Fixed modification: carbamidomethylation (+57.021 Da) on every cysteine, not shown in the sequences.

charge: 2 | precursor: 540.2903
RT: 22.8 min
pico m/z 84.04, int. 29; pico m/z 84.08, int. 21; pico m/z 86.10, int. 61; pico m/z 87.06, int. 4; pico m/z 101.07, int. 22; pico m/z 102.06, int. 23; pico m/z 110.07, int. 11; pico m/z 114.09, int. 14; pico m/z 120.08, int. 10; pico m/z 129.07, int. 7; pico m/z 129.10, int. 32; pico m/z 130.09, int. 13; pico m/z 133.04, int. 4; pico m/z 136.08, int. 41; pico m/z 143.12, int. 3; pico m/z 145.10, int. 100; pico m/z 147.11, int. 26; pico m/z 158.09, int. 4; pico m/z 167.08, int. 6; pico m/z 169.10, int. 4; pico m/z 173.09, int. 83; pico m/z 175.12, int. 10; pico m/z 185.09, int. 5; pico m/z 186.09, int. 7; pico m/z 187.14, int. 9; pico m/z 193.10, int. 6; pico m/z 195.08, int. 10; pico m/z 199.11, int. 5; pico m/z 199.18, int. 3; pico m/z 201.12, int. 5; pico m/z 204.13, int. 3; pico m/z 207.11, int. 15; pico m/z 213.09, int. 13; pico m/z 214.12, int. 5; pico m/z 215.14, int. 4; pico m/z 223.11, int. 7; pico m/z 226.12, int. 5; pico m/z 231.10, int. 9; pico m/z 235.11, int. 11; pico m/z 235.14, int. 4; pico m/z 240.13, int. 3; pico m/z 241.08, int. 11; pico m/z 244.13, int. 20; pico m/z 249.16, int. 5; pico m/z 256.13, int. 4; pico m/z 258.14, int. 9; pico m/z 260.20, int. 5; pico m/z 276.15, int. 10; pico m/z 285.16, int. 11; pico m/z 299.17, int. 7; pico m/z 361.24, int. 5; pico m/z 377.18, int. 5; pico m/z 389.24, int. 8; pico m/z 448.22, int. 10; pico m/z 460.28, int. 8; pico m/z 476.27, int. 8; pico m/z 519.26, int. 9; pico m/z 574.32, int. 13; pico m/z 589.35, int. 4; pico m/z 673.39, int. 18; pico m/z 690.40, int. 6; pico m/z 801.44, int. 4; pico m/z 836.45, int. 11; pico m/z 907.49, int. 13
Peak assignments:
147.11 → y1
276.15 → y2
389.24 → y3
460.28 → y4
574.32 → y5
673.39 → y6
836.45 → y7
907.49 → y8
173.09 → b2
244.13 → b3
129.10 → y1-H2O
130.09 → y1-NH3
258.14 → y2-H2O
226.12 → b3-H2O
145.10 → a2
158.09 → internal NA-CO
186.09 → internal NA
207.11 → internal AY-CO
214.12 → internal VN
235.11 → internal AY
285.16 → internal VNA
299.17 → internal NAI
377.18 → internal YVN
448.22 → internal AYVN
84.04 → E-H2O immonium
84.08 → K-NH3 immonium
86.10 → L/I immonium
87.06 → N immonium
102.06 → E immonium
136.08 → Y immonium
Putative IDs:
1. TAAYVNAIEK (99%)
Modified residues: none
Chemical formula: C48H78N12O16
Calculated monoisotopic mass: 1078.5659 Da
Cleavages seen: 8 of 9
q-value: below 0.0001
Observed mass: 1078.566 Da
Residues whose order the peaks leave open: T1-A2

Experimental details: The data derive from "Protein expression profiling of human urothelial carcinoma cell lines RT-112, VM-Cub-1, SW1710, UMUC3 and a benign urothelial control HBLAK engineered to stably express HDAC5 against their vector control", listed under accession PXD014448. Sample species: Homo sapiens. Experimental condition: strain: UM-UC-3; material: cultured cells; genotype: empty vector control; health: urothelial carcinoma; medium: DMEM GlutaMAX with 10% fetal calf serum. The protease used was trypsin. MS/MS on Q Exactive, fragmentation by HCD.